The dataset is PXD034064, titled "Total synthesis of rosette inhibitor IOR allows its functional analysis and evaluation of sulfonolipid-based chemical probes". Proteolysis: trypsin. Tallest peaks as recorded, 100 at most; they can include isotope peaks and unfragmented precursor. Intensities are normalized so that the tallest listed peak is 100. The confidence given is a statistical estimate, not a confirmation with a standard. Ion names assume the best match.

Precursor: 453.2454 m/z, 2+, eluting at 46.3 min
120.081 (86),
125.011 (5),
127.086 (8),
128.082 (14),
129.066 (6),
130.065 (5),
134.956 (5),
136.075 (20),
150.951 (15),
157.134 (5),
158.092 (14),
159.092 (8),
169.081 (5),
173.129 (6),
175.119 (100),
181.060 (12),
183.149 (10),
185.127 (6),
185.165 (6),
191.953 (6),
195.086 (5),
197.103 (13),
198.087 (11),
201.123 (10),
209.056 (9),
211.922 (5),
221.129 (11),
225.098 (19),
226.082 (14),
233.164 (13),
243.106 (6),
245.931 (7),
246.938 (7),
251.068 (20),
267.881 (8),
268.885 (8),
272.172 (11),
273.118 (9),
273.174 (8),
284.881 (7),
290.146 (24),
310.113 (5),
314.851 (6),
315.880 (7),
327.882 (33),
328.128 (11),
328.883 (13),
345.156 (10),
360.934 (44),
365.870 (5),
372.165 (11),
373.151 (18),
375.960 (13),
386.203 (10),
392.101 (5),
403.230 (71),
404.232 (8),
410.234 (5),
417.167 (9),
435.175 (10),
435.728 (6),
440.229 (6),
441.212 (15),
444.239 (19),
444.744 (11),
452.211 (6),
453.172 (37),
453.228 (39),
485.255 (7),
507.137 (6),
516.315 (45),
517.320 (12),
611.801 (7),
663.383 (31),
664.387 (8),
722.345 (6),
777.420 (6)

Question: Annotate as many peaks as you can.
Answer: 175.119 [y1 +R] | 290.146 [y2 +D] | 403.230 [y3 +I] | 516.315 [y4 +I] | 663.383 [y5 +F] | 777.420 [y6 +N] | 243.106 [b2 +QN] | 158.092 [y1-NH3] | 273.118 [y2-NH3] | 386.203 [y3-NH3] | 225.098 [b2-H2O] | 226.082 [b2-NH3] | 372.165 [b3-H2O] | 373.151 [b3-NH3] | 485.255 [b4-H2O] | 444.239 [precursor-H2O(2+)] | 120.081 [imm F] | 404.232 [y3+i] | 444.744 [precursor-H2O(2+)+i] | 517.320 [y4+i] | 664.387 [y5+i]

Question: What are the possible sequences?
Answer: QNFIIDR
Confidence: 99%

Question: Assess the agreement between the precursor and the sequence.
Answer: The mass error is -0.5 ppm, as the calculated m/z is 453.2456.

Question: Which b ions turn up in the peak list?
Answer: b2.